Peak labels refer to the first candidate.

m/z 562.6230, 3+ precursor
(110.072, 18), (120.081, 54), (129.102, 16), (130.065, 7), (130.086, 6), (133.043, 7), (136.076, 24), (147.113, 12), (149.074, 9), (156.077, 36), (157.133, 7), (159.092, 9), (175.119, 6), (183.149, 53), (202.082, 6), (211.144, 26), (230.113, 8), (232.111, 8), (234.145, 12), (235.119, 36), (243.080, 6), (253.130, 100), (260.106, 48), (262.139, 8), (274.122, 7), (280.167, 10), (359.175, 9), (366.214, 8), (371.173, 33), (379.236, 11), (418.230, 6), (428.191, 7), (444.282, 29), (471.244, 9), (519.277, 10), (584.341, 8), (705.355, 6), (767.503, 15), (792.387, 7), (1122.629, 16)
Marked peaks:
F immonium	120.081
y1-H2O	129.102
y1-NH3	130.086
Y immonium	136.076
y1	147.113
W immonium	159.092
y2	262.139
y4	418.230
y5	519.277
b5	584.341
y6	705.355
y7	792.387
What it could be:
1. KLVQDYFSWTGVDK (confidence 0.99)
Calculated mass: 1684.8461 Da | Intensity explained: 23% | Backbone bonds with an ion: 7 of 13 | Neutral mass: 1684.847 Da | Order not fixed by the main ion series: K1-D5, Y6-F7, G11-V12

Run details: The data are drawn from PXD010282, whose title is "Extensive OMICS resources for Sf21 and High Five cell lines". Species in the dataset: Spodoptera frugiperda and Trichoplusia ni. Conditions of this sample: strain: Sf21; material: cells; extract: tryptic peptides, high pH reversed-phase prefractionated; method: MaxQuant Andromeda peak list, HCD FTMS. Proteins were cut into peptides with trypsin. Multiply charged fragments may be listed at their singly charged m/z, since the data were charge-deconvoluted.